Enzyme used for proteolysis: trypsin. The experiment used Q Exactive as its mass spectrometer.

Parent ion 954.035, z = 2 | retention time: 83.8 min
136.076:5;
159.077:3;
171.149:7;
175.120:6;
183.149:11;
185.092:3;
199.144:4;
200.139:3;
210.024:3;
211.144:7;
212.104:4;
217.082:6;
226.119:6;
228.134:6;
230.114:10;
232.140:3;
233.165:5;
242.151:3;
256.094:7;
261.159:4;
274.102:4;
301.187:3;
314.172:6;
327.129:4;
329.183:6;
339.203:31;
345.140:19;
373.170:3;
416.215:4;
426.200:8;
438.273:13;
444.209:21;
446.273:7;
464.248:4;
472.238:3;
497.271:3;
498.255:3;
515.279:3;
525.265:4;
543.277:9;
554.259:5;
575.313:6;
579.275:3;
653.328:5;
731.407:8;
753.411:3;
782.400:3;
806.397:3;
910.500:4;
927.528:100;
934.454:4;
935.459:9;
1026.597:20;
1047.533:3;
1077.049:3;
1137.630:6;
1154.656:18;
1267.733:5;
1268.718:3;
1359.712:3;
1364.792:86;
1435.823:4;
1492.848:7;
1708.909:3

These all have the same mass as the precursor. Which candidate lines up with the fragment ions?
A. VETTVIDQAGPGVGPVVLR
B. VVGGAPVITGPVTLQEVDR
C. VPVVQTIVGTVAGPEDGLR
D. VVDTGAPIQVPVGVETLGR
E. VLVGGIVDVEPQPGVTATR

D, sequence VVDTGAPIQVPVGVETLGR.

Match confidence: near certain, 99%
Peak labels:
159.077 TG internal
171.149 a2
175.120 y1
183.149 PI-CO internal
199.144 b2
200.139 QV-CO internal
211.144 PI internal
212.104 TGA-H2O internal
217.082 DT internal
226.119 GAP internal
228.134 QV internal
230.114 TGA internal
232.140 y2
242.151 IQ internal
256.094 DTG-H2O internal
274.102 DTG internal
314.172 b3
339.203 PIQ internal
345.140 DTGA internal
373.170 VDTG internal
438.273 PIQV internal
446.273 y4
472.238 b5
515.279 a6
525.265 b6-H2O
543.277 b6
575.313 y5
731.407 y7
753.411 b8
910.500 y9-NH3
927.528 y9
1026.597 y10
1137.630 y11-NH3
1154.656 y11
1267.733 y12
1364.792 y13
1435.823 y14
1492.848 y15
1708.909 y17